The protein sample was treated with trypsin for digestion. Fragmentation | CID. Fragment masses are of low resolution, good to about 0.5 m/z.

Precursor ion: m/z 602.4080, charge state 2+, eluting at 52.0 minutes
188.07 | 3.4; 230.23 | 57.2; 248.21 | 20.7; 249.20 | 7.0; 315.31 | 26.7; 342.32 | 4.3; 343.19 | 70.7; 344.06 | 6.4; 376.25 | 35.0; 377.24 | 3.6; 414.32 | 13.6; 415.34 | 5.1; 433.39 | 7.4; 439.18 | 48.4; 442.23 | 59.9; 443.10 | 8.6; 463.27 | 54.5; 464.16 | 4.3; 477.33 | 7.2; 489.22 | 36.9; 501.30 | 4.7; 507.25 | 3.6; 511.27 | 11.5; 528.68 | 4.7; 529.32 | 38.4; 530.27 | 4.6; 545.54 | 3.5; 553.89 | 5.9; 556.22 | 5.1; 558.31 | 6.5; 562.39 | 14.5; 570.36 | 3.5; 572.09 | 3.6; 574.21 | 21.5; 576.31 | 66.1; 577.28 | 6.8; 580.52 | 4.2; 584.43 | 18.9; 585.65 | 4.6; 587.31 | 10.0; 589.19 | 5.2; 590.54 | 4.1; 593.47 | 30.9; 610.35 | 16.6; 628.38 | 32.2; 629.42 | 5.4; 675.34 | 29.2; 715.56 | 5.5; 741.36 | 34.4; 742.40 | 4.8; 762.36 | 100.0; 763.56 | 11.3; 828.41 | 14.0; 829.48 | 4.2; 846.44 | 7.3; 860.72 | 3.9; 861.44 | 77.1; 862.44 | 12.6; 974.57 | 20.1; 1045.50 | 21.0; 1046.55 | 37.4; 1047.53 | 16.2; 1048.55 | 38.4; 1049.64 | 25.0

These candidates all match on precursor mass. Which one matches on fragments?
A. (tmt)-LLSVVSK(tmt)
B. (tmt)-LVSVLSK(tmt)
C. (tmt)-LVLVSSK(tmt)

(tmt)-LVSVLSK(tmt) (B). The b and y ions that match come to 7 for A, 12 for B and 8 for C.

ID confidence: 0.99
Labelled peaks: a1 (315.31) | b1 (343.19) | y1 (376.25) | y1 13C (377.24) | a2 (414.32) | b2 (442.23) | b2 13C (443.10) | y2 (463.27) | y2 13C (464.16) | a3 (501.30) | b3-H2O (511.27) | b3 (529.32) | b3 13C (530.27) | y3-H2O (558.31) | y3 (576.31) | y3 13C (577.28) | precursor-H2O^2 (593.47) | b4-H2O (610.35) | b4 (628.38) | b4 13C (629.42) | y4 (675.34) | b5 (741.36) | b5 13C (742.40) | y5 (762.36) | y5 13C (763.56) | b6 (828.41) | b6 13C (829.48) | y6 (861.44) | y6 13C (862.44)